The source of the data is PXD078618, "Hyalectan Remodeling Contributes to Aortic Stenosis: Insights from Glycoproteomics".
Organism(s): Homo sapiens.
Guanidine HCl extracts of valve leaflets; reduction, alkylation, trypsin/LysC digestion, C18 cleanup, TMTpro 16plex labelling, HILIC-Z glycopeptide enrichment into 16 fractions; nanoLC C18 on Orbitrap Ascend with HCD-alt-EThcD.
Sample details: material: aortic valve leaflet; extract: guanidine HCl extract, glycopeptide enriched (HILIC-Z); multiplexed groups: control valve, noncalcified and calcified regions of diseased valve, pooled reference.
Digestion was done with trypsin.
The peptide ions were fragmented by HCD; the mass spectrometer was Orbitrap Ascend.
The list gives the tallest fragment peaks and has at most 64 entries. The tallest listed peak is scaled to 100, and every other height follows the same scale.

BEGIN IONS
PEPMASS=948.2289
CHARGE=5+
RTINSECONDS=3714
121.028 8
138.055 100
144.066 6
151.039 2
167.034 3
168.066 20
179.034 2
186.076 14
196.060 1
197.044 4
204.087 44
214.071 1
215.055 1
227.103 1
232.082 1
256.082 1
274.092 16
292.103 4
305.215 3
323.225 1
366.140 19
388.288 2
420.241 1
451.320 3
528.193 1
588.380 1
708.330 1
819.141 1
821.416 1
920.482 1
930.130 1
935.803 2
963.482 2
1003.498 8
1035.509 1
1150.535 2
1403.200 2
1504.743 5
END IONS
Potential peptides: {"[+304.2071]-DQC[+57.0215]IVDDITYNVNDTFHK[+304.2071] with an N-glycan of about 1931 Da, composition not settled, taking the precursor as the M+1 isotope peak": "90%"}
Measured neutral mass: 4736.108 Da
Peak annotations: 138.06 [oxonium HexNAc fragment] | 204.09 [oxonium HexNAc] | 168.07 [oxonium HexNAc-2H2O] | 366.14 [oxonium HexHexNAc] | 186.08 [oxonium HexNAc-H2O] | 1003.50 [Y1³⁺] | 144.07 [oxonium HexNAc fragment] | 1504.74 [Y1²⁺] | 451.32 [y1] | 305.22 [intact tag] | 935.80 [Y0³⁺] | 1403.20 [Y0²⁺] | 1150.54 [b7] | 528.19 [oxonium Hex2HexNAc] | 588.38 [y2] | 821.42 [b4] | 420.24 [b1] | 708.33 [b3] | 920.48 [b5] | 1035.51 [b6]